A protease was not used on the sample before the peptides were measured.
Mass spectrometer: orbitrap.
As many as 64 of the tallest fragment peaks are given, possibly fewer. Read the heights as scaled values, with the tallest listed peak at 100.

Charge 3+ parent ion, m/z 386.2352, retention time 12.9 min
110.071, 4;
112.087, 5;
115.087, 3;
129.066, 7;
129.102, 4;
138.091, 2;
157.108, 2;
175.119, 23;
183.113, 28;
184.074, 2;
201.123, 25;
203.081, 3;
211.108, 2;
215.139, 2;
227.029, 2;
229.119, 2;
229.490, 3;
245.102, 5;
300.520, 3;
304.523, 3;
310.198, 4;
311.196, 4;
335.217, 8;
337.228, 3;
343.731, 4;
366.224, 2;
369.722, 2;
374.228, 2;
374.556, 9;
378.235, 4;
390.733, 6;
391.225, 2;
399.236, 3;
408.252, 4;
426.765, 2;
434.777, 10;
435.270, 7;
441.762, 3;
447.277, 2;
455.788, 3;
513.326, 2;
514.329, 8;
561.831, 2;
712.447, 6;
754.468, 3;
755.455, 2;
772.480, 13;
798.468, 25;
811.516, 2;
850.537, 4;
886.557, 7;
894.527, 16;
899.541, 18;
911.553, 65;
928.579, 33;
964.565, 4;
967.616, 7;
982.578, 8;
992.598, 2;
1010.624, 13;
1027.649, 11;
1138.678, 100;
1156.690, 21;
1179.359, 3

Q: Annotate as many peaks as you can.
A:
- 175.119: y1
- 343.731: y5^2
- 408.252: y6^2
- 928.579: y7
- 310.198: y7^3
- 1027.649: y8
- 514.329: y8^2
- 229.119: b2
- 982.578: b8
- 157.108: y1-H2O
- 513.326: y4-NH3
- 335.217: y5-NH3^2
- 798.468: y6-NH3
- 911.553: y7-NH3
- 455.788: y7-H2O^2
- 1010.624: y8-NH3
- 211.108: b2-H2O
- 964.565: b8-H2O
- 201.123: a2
- 1156.690: p
- 399.236: internal LER
- 112.087: imm R-NH3

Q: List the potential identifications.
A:
1. EVLERAKRR - 99%